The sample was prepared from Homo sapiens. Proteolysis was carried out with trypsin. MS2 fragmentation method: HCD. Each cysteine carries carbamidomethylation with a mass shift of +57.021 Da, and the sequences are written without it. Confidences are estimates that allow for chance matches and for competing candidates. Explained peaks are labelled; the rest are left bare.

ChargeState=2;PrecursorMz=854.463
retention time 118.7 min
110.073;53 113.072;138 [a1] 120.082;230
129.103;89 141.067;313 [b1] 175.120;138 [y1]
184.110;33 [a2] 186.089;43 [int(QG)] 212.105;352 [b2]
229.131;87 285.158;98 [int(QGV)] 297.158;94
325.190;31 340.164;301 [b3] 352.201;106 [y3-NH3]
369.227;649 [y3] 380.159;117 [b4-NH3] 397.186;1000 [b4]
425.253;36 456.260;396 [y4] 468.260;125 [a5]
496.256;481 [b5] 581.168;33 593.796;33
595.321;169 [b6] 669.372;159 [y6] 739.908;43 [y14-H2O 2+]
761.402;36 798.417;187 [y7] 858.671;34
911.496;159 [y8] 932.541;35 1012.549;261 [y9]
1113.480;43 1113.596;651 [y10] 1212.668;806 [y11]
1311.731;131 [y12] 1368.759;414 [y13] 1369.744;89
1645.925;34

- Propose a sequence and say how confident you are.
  {"[+43.0058]-PAQGVVTTLENVSPPR": "99%"}

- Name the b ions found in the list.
  b1, b2, b3, b4, b5 and b6.